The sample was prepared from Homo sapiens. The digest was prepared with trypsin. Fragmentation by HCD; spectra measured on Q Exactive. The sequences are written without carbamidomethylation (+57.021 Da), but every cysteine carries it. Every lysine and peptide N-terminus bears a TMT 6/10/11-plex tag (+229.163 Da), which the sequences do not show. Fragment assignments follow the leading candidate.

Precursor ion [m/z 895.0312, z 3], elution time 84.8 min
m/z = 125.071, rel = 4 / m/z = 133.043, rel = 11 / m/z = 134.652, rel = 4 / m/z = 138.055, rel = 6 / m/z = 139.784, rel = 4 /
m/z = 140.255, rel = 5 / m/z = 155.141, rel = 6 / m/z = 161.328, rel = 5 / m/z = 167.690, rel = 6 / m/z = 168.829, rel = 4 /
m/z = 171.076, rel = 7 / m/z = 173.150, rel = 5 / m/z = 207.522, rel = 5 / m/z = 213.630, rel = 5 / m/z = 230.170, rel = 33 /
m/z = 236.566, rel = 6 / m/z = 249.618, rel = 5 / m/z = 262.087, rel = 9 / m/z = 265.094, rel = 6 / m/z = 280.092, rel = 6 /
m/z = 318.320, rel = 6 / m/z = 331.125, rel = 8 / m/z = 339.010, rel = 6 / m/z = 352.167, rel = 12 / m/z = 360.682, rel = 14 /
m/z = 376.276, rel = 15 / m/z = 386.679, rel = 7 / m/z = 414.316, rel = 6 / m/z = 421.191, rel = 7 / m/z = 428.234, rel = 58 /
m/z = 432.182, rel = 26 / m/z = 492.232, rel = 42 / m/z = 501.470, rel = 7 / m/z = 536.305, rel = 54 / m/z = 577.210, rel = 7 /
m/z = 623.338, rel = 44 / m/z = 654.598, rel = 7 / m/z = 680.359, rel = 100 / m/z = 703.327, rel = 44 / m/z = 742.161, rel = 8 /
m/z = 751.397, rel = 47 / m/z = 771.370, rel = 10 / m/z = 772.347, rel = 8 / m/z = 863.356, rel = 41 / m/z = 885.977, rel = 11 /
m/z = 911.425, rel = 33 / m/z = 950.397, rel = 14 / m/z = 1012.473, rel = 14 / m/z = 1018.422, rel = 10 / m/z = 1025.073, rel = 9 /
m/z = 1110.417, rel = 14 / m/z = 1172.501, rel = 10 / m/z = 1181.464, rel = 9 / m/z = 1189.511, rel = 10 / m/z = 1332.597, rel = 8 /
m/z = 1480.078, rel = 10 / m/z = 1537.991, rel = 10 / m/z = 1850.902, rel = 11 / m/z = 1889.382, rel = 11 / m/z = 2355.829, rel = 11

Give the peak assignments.
y1 +K 376.28, y2 +C 536.31, y3 +S 623.34, y4 +G 680.36, y5 +A 751.40, y6 +C 911.43, y7 +T 1012.47, y8 +C 1172.50, b2 +M[+15.9949]D 492.23, b4 +PN 703.33, b5 +C 863.36, b6 +S 950.40, b7 +C 1110.42, b8 +A 1181.46, b2-CH4SO 428.23, int. CT 262.09, int. AGDS 331.13, imm C(cam) 133.04, tag ion 230.17

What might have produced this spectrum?
* M[+15.9949]DPNCSCAAGDSCTCAGSCK	confident